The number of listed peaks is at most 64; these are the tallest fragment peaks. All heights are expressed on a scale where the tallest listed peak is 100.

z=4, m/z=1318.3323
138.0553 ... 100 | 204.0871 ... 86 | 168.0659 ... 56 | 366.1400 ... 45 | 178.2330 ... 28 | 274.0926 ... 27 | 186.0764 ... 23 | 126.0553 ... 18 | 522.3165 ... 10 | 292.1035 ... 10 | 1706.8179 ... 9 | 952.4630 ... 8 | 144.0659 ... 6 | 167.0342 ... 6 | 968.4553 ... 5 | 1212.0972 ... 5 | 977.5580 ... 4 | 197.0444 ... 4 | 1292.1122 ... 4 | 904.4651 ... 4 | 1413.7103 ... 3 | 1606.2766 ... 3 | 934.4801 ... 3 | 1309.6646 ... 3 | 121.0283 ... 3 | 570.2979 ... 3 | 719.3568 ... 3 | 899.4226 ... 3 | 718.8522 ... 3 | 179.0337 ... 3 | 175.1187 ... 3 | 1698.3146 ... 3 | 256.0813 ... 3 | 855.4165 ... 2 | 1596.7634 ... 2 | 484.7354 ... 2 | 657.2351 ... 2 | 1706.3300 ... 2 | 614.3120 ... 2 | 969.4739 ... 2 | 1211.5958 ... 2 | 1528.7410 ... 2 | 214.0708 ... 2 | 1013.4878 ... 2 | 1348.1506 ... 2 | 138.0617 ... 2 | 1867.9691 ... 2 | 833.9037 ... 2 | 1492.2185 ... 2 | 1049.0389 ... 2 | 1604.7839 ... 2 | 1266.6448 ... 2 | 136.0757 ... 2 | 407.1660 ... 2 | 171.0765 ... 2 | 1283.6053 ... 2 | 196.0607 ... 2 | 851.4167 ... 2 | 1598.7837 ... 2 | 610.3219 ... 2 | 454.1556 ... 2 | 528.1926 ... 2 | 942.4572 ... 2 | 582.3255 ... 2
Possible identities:
  INGTQIC[Carbamidomethyl]PNDLVAFHDFSSDLENVPHLR plus an N-glycan near 2061 Da; its composition is open, taking the precursor as the M+1 isotope peak (confidence 0.90)
Observed mass: 5269.300 Da
Labelled peaks: 138.06 HexNAc fragment oxonium | 144.07 HexNAc fragment oxonium | 168.07 HexNAc-2H2O oxonium | 175.12 y1 | 186.08 HexNAc-H2O oxonium | 204.09 HexNAc oxonium | 366.14 HexHexNAc oxonium | 522.32 y4 | 528.19 Hex2HexNAc oxonium | 610.32 b6-NH3 | 942.46 y16++ | 977.56 y8 | 1211.60 y21++ | 1212.10 y21++ isotope | 1266.64 y11 | 1348.15 y23++ | 1413.71 y12 | 1528.74 y13 | 1604.78 Y0++ | 1706.33 Y1++ | 1706.82 Y1++ isotope

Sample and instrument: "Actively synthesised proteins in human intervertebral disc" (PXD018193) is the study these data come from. Sample species: Homo sapiens. Sample details: material: annulus fibrosus; clinical group: adolescent idiopathic scoliosis (young, non-degenerated); treatment: ex vivo explant culture with heavy arginine and lysine in hypoxia (1% oxygen); time: 7 days; medium: arginine- and lysine-free alpha-MEM with 10% dialysed FBS, Arg6 and Lys4. Proteins were digested with trypsin. Mass spectrometer: Orbitrap Fusion Lumos. Fragmentation method: HCD.